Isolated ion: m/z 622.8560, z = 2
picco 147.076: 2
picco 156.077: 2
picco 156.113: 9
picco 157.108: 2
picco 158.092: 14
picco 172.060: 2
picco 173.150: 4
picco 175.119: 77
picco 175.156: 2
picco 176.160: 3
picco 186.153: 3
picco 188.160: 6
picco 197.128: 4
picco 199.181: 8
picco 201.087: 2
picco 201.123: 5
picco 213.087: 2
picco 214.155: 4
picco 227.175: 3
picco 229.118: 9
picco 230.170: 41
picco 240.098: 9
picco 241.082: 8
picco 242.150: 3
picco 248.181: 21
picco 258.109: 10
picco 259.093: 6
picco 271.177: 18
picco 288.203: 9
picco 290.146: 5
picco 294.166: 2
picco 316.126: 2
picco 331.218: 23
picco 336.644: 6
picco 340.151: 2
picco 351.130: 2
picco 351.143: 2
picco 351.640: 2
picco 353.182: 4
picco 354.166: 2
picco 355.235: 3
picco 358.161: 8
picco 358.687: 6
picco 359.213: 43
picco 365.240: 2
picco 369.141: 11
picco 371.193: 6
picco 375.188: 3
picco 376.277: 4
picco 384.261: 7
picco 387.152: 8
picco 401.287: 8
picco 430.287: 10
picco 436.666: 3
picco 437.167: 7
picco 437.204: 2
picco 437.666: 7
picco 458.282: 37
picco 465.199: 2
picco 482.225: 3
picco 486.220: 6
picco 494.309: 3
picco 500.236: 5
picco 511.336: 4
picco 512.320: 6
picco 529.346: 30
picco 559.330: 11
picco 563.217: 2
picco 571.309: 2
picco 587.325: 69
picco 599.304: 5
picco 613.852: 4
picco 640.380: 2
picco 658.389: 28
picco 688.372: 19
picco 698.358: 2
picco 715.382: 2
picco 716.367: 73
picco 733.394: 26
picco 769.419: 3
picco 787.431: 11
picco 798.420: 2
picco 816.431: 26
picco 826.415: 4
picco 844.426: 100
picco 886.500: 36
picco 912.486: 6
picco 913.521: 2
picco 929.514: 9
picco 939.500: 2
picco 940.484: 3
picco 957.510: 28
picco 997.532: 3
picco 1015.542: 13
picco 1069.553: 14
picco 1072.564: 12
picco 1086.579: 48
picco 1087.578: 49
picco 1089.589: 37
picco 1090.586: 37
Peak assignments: 157.108 = y1-H2O; 158.092 = y1-NH3; 175.119 = y1; 199.181 = LI-CO internal; 201.123 = VE-CO internal; 214.155 = QL-CO internal; 227.175 = LI internal; 229.118 = VE internal; 230.170 = tag ion; 240.098 = EQ-H2O internal; 241.082 = EE-H2O internal; 242.150 = QL internal; 258.109 = EQ internal; 259.093 = EE internal; 271.177 = y2-NH3; 288.203 = y2; 331.218 = a1; 340.151 = VEE-H2O internal; 353.182 = EQL-H2O internal; 355.235 = QLI internal; 358.161 = VEE internal; 359.213 = b1; 369.141 = EEQ-H2O internal; 371.193 = EQL internal; 384.261 = y3-NH3; 387.152 = EEQ internal; 401.287 = y3; 430.287 = a2; 458.282 = b2; 486.220 = VEEQ internal; 500.236 = EEQL internal; 511.336 = y4-H2O; 512.320 = y4-NH3; 529.346 = y4; 559.330 = a3; 587.325 = b3; 613.852 = precursor-H2O^2; 640.380 = y5-H2O; 658.389 = y5; 688.372 = a4; 698.358 = b4-H2O; 716.367 = b4; 769.419 = y6-H2O; 787.431 = y6; 816.431 = a5; 826.415 = b5-H2O; 844.426 = b5; 886.500 = y7; 929.514 = a6; 939.500 = b6-H2O; 940.484 = b6-NH3; 957.510 = b6
Candidate: (+229.16)-EVEEQLIR, confident
Modified residues: a TMT 6/10/11-plex tag on the N-terminus
Elemental formula: C51[13C]4H94N13[15N]O18
Share of listed intensity explained: 70%
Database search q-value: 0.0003
Organism: Rattus norvegicus
Residues whose order the peaks leave open: none

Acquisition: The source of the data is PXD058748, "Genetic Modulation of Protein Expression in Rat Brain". This one is from Rattus norvegicus. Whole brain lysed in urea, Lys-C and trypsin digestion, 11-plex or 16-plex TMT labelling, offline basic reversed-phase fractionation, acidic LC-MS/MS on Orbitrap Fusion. Recorded for this sample: material: whole brain. The peptides come from proteins digested with trypsin. The instrument was Orbitrap Fusion, and the fragmentation method was HCD.